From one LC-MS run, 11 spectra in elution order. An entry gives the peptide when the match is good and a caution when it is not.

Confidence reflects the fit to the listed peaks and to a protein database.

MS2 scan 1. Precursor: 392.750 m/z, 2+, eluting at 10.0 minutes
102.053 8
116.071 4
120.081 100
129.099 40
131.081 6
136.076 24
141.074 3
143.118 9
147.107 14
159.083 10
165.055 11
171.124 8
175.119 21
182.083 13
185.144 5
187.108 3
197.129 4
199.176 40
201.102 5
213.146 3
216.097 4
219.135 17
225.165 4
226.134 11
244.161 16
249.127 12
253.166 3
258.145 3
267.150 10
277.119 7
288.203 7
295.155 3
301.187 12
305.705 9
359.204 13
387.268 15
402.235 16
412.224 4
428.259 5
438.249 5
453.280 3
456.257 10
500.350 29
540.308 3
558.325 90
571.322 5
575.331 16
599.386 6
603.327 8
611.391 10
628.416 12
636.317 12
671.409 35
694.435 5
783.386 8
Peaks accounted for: int(GVT) = 258.145; y3 = 301.187; y4 = 402.235; y6 = 558.325; y7 = 671.409
Sequences that fit:
  IIGVTGPK 0.90
Molecular formula: C36H65N9O10
Matched intensity: 21%
Cleavages seen: 4 of 7

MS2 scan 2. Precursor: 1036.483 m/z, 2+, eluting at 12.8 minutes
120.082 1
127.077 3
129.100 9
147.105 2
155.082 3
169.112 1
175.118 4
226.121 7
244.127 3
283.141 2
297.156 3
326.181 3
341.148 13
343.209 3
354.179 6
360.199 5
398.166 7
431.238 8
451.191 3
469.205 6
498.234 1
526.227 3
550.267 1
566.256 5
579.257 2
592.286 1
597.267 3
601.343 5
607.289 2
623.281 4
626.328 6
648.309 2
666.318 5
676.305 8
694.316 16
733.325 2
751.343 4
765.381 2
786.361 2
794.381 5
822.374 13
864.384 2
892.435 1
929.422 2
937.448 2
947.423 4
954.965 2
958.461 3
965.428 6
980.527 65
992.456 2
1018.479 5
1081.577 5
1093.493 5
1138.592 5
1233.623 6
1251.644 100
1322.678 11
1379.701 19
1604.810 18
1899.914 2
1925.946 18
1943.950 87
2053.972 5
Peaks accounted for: -
Sequences that fit: no reliable match

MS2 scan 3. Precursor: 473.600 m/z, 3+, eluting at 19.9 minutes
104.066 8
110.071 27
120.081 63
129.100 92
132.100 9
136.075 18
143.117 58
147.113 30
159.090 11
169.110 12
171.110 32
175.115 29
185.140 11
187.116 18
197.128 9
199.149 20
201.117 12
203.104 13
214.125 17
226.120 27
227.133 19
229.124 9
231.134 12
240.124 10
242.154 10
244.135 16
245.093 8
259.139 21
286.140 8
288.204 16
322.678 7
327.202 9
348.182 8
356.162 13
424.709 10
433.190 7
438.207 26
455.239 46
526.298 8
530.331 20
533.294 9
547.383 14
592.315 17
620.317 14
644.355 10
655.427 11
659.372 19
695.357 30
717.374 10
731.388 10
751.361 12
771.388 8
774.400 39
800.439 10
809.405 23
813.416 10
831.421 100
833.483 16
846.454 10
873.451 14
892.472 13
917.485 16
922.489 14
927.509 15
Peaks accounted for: immonium H = 110.071; a2 = 143.117; b2 = 171.110; y6(2+) = 348.182; y6 = 695.357; y7 = 809.405; y8 = 922.489
Sequences that fit:
  GLGGVLINPHTGQR 0.65

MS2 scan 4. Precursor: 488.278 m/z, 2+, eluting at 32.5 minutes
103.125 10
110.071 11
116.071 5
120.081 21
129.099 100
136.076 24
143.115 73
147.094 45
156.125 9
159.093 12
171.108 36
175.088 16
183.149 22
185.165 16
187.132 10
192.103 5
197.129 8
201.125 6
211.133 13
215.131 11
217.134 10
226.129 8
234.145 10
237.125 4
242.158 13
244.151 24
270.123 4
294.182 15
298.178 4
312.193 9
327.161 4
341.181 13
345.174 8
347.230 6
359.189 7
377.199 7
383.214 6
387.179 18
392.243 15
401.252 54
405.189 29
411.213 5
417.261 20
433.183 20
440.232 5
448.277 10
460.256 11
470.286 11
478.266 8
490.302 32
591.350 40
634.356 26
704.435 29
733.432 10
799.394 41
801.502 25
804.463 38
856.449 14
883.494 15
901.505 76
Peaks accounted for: immonium F = 120.081; y2 = 294.182; y7-H2O(2+) = 392.243; y7(2+) = 401.252; y4 = 490.302; y5 = 591.350; y6 = 704.435
Sequences that fit:
  SSPLTPVFK 0.90
Molecular formula: C46H74N10O13
Matched intensity: 18%
Cleavages seen: 5 of 8

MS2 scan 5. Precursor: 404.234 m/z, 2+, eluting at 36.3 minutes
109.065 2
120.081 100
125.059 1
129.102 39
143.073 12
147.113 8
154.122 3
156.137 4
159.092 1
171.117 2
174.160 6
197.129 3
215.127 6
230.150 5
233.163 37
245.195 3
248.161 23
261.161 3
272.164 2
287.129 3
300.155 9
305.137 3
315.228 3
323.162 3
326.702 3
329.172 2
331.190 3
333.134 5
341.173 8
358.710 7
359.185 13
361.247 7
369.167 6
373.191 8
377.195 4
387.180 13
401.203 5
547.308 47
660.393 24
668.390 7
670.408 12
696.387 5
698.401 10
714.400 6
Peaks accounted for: immonium F = 120.081; y1-H2O = 129.102; y1 = 147.113; y2-H2O = 230.150; a2 = 233.163; y2 = 248.161; b2 = 261.161; int(LGE) = 300.155; y3 = 361.247; int(GEIT) = 401.203; y5 = 547.308; y6 = 660.393
Sequences that fit:
  FLGEITK 0.80

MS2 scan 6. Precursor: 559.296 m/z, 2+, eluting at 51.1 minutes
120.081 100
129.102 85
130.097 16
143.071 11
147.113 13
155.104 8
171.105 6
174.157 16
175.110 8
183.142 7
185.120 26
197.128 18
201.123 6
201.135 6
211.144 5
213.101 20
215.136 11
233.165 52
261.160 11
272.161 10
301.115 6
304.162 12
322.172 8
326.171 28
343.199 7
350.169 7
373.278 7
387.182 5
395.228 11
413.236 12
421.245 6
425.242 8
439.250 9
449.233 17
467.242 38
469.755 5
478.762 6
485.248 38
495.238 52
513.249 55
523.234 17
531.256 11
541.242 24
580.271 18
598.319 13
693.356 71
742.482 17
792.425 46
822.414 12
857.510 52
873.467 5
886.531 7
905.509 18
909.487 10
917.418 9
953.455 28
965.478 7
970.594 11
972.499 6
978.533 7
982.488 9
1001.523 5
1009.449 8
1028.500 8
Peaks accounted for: immonium F = 120.081; y2 = 304.162; b3 = 326.171; b4 = 425.242; y4 = 580.271; y5 = 693.356; y6 = 792.425; y7 = 905.509
Sequences that fit:
  DPLVIFEER 0.75

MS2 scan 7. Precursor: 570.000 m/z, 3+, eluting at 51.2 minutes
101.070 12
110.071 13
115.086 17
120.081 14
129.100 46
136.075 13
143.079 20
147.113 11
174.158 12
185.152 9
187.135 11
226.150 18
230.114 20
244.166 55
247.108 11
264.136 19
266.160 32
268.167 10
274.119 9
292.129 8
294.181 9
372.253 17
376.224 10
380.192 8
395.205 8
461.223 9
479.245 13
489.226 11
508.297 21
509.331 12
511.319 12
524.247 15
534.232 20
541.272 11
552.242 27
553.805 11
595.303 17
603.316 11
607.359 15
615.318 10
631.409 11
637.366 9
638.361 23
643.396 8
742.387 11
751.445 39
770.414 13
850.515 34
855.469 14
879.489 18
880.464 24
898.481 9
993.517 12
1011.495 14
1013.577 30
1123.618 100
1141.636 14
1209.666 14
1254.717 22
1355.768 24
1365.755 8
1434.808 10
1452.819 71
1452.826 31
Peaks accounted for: -
Sequences that fit: no confident match

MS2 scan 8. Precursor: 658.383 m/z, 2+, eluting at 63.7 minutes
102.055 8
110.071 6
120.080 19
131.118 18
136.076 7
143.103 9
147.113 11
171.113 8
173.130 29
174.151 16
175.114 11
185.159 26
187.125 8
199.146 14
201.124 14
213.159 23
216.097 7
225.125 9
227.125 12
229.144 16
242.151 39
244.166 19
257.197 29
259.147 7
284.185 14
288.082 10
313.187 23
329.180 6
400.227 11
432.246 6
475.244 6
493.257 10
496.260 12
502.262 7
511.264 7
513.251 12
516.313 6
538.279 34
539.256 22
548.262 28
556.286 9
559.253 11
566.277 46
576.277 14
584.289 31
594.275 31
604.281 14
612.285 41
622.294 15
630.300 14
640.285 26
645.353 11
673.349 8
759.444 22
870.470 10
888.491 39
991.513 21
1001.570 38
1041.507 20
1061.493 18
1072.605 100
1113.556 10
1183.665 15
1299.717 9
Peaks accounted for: -
Sequences that fit: unknown

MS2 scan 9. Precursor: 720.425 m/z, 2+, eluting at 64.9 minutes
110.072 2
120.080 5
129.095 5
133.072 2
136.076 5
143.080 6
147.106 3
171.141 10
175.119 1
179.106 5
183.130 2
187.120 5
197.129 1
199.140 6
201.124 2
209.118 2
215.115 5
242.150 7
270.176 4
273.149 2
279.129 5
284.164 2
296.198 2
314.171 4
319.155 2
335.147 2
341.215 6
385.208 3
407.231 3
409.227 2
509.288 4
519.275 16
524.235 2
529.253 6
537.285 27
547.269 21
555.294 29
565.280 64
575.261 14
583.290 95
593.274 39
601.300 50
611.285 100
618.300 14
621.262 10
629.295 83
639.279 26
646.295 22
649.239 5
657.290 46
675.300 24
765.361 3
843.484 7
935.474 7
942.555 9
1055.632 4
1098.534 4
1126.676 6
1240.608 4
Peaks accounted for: -
Sequences that fit: no reliable match

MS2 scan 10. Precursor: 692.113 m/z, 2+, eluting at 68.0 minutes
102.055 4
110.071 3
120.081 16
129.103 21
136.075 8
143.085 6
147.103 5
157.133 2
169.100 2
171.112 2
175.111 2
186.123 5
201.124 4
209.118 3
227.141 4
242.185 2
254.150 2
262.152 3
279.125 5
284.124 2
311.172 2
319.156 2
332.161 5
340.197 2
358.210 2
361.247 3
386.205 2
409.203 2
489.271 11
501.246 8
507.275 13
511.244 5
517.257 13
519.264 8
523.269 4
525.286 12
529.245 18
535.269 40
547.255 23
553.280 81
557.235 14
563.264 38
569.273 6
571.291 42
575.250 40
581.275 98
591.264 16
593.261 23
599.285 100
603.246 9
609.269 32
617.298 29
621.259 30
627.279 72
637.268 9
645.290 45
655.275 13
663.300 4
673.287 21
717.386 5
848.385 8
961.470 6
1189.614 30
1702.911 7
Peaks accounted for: -
Sequences that fit: not identified

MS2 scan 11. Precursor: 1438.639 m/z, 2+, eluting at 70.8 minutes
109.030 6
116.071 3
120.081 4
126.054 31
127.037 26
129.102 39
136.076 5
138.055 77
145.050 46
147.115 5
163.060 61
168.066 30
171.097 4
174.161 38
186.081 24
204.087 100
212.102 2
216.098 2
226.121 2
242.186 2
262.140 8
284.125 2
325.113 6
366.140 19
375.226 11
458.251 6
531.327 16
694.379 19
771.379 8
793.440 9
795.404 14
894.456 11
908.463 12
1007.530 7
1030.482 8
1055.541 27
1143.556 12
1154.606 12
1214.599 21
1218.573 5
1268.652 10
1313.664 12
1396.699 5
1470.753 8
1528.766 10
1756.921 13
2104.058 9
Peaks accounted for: -
Sequences that fit: no reliable match

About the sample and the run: Digestion protease: trypsin.